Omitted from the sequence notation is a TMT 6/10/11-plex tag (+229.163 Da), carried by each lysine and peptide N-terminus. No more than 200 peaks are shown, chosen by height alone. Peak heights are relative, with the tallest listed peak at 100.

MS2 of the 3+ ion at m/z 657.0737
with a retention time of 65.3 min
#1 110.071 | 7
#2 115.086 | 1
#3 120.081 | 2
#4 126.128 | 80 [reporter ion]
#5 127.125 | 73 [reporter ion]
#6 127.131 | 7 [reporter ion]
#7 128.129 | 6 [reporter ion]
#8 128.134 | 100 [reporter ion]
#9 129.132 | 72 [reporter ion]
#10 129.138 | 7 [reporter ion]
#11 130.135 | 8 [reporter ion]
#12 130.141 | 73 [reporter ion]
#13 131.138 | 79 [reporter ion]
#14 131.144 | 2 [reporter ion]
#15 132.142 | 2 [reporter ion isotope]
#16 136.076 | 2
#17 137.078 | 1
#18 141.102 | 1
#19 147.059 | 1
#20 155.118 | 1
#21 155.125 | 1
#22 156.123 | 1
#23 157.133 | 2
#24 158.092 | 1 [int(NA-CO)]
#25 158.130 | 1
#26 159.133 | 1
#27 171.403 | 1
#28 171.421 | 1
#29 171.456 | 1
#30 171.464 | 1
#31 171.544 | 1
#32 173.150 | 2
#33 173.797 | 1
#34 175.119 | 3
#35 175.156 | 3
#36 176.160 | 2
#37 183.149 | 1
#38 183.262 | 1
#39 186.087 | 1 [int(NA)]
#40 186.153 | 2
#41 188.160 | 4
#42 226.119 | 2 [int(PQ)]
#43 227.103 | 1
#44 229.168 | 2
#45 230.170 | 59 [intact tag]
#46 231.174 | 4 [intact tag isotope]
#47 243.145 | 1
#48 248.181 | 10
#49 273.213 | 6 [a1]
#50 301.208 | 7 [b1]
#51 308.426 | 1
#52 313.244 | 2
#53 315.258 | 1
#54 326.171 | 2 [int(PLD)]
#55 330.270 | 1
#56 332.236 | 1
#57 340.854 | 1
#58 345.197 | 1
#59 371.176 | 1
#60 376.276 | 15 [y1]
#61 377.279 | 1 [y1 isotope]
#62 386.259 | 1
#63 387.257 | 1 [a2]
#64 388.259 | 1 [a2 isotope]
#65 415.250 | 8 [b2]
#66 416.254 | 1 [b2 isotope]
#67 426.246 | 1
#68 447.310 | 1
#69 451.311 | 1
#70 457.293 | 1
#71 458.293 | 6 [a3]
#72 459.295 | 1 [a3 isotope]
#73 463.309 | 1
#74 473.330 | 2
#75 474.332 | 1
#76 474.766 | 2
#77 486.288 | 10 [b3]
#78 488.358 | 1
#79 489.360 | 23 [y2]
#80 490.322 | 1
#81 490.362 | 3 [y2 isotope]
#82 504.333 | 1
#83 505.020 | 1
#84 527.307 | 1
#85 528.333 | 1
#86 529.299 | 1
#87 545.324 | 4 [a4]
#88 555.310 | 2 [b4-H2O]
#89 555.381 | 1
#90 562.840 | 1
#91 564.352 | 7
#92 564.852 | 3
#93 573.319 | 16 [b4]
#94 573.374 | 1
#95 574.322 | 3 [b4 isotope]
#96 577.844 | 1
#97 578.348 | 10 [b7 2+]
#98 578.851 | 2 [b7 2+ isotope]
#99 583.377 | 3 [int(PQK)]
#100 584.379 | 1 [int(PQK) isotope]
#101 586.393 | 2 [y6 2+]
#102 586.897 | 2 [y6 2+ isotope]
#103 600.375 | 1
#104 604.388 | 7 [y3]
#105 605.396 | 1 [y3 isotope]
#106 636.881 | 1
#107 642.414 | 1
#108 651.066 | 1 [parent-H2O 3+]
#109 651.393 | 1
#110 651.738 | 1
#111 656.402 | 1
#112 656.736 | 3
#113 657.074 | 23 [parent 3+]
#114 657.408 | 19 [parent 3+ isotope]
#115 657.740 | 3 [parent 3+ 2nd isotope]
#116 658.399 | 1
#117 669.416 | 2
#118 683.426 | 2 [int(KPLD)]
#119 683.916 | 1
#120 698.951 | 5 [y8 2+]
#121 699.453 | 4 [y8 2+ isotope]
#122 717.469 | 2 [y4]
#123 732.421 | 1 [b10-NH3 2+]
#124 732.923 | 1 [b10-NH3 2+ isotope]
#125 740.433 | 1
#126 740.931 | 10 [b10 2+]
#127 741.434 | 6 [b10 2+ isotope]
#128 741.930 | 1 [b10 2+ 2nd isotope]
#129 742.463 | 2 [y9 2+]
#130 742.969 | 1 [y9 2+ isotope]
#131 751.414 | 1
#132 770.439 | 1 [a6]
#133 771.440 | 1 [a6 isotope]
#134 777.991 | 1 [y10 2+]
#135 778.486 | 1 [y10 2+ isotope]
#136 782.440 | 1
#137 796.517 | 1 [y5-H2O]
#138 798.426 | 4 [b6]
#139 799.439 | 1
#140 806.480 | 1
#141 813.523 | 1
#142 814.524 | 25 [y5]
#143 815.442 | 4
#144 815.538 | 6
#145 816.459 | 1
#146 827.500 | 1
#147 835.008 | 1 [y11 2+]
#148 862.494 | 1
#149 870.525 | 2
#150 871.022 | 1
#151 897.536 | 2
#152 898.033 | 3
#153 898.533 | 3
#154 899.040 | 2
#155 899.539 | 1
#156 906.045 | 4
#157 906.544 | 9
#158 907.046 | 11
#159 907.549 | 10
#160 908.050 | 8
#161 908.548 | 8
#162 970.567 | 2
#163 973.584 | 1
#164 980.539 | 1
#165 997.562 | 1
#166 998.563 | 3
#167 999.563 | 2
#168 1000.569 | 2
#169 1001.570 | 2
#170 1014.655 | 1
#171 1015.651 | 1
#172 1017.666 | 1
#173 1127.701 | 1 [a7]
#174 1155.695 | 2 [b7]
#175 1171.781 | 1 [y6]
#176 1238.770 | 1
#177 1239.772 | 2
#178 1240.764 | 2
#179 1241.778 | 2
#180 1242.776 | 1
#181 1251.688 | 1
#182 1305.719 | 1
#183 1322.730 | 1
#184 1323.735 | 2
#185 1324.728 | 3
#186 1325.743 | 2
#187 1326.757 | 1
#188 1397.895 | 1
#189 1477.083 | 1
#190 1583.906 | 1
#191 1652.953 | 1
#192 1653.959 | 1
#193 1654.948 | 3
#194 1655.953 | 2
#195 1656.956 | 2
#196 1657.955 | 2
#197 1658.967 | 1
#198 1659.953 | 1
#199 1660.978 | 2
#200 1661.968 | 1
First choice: ANASPQKPLDLK - near certain
Modifications: only the fixed ones | Error: +0.8 ppm | Share of listed intensity explained: 78% | Bonds covered: 10 of 11 | Protein: Nuclear receptor corepressor 2 (NCOR2, Q9Y618) | Residues: 953-964 | Organism: Homo sapiens | Neutral mass: 1968.199 Da | Order not shown by the fragments: P5-Q6

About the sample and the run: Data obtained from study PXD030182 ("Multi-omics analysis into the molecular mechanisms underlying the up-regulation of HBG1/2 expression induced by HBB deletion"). Derived from Homo sapiens. The proteins were cleaved with trypsin. The fragmentation method was HCD, and the measurements were made on LTQ Orbitrap.